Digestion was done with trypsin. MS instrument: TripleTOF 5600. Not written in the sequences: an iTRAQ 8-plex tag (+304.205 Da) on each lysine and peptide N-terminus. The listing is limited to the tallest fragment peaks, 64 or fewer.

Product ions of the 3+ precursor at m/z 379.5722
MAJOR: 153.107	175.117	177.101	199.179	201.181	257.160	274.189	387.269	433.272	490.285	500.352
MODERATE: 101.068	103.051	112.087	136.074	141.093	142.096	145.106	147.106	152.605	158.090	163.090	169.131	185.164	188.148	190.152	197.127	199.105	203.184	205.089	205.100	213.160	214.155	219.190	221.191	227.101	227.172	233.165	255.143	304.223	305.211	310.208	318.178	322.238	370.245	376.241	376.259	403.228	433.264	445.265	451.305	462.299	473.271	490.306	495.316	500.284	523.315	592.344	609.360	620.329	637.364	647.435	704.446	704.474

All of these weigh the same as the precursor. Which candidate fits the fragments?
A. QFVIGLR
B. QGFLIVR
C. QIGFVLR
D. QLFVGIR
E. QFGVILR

(B)
Compare the matched b and y ions: 3 for A, 9 for B, 4 for C, 3 for D and 5 for E.

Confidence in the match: almost certain
Marked peaks: 175.117 [y1] | 500.352 [y4] | 274.189 [y2] | 387.269 [y3] | 433.272 [b1] | 257.160 [y2-NH3] | 490.285 [b2] | 158.090 [y1-NH3] | 704.446 [y6] | 305.211 [tag ion] | 370.245 [y3-NH3] | 637.364 [b3] | 112.087 [imm(R-NH3)] | 473.271 [b2-NH3] | 620.329 [b3-NH3] | 647.435 [y5] | 609.360 [a3] | 462.299 [a2]